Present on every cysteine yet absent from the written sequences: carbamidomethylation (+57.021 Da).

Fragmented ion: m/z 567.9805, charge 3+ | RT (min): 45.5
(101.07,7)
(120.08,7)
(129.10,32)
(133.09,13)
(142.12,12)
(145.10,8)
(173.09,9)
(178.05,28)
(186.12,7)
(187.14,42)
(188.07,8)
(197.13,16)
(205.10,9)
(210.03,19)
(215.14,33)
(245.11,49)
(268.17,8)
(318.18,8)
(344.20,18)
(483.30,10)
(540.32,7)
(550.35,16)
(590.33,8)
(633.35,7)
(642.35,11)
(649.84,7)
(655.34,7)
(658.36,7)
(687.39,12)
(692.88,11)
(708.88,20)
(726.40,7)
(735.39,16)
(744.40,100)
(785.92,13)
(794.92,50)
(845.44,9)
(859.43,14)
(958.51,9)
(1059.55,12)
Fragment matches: 205.10 is y1; 318.18 is y2; 590.33 is y5; 687.39 is y6; 344.20 is y6++; 744.40 is y7; 859.43 is y8; 1059.55 is y10; 658.36 is y12++; 708.88 is y13++; 794.92 is y15++; 215.14 is b2; 958.51 is b9; 692.88 is b14++; 726.40 is y7-H2O; 649.84 is y12-NH3++; 735.39 is y14-H2O++; 785.92 is y15-H2O++; 197.13 is b2-H2O; 268.17 is b3-H2O; 187.14 is a2; 145.10 is TA-CO internal; 173.09 is TA internal; 186.12 is GK internal; 101.07 is imm Q
Assignment: ITATQKTVDGPSGKLW
Confidence: confident, 99%
Monoisotopic mass: 1700.9097 Da; Mass error: +5.8 ppm; Share of listed intensity explained: 66%; Bonds covered: 11 of 15; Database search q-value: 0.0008; Organism: Homo sapiens; Order taken from the database: Q5-K6, T7-V8, S12-K14

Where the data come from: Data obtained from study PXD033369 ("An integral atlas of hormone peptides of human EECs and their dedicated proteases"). Sample origin: Homo sapiens. Human ileum-derived organoids with doxycycline-inducible NEUROG3 were differentiated into enteroendocrine cells to study prohormone processing. CRISPR-Cas9 knockouts of hormone-processing proteases (PCSK1, PCSK2, PCSK1/PCSK2, CPE, CPB1 and others) were compared with parental and wild-type sibling clones by peptidomics of intracellular lysates and stimulated secretomes, in technical triplicates. Conditions of this sample: genotype: wild type. Enzyme: none (no digestion step). Measurements were performed with Orbitrap Exploris 480 as the instrument.